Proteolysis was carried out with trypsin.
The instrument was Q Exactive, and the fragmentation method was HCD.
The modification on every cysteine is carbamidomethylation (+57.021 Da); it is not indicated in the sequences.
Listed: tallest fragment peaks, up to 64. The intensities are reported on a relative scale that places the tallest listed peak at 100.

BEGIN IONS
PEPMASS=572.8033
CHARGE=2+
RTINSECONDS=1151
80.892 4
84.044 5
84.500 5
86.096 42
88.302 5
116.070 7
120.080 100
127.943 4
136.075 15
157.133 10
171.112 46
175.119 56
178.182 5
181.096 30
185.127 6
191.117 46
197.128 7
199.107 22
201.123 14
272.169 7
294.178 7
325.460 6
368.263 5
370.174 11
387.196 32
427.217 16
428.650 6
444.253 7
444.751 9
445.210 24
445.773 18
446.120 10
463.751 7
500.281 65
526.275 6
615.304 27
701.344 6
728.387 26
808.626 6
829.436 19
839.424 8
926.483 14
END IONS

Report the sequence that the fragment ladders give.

Taking the precursor at m/z 572.8033 with its charge of 2+, we get a neutral mass of 1143.592 Da.

y series, read from the C-terminus, starting from water plus a proton (19.018):
y1 175.119: +156.101 = R
y3 387.196: +212.077 = a gap that fits D + P (order open)
y4 500.281: +113.085 = L/I
y5 615.304: +115.023 = D
y6 728.387: +113.083 = L/I
y7 829.436: +101.049 = T
y8 926.483: +97.047 = P
The last y ion falls 218.12 short of MH+, which corresponds to a gap that fits A + F (order open)

What the steps support is <gap 218.12>PTLDL<gap 212.077>R; they leave the rest open. I and L are not distinguished.

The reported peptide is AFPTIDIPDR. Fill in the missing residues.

218.12 Da is AF, whose residues add up to 218.106.
212.077 Da is PD, whose residues add up to 212.080.
Total: 1143.592 Da calculated, 1143.592 Da from the precursor.

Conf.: near certain
Peak labels: 175.12 y1, 387.20 y3, 500.28 y4, 615.30 y5, 728.39 y6, 829.44 y7, 926.48 y8, 463.75 y8 2+, 370.17 y3-NH3, 191.12 a2, 171.11 internal PT-CO, 181.10 internal PT-H2O, 199.11 internal PT, 427.22 internal PTID, 86.10 imm(L/I), 120.08 imm(F)